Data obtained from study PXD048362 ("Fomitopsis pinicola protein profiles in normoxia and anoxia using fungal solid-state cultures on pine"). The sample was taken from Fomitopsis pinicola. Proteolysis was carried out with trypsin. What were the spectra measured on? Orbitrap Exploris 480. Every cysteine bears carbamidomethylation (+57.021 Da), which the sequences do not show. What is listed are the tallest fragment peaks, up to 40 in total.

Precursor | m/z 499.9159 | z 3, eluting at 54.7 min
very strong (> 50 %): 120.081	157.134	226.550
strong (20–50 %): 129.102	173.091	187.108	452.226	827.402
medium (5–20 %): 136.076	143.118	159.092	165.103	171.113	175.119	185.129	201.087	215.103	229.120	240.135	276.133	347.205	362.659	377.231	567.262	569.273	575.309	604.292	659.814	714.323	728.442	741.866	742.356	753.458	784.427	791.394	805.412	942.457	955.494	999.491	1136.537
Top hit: AEDVQKLFDGYGR
Probability correct: 0.99
Bond coverage: 7 of 12 | Source protein: RRM domain-containing protein (FOMPIDRAFT_1031130, S8E2L3) | Residues: 16-28 | Observed mass: 1496.726 Da | Stretches of unproven order: A1-E2, D3-Q5, G10-G12
Interpreted peaks:
120.081: imm. F
136.076: imm. Y
173.091: a2
175.119: y1
201.087: b2
452.226: y4
567.262: y5
714.323: y6
784.427: b7
827.402: y7
955.494: y8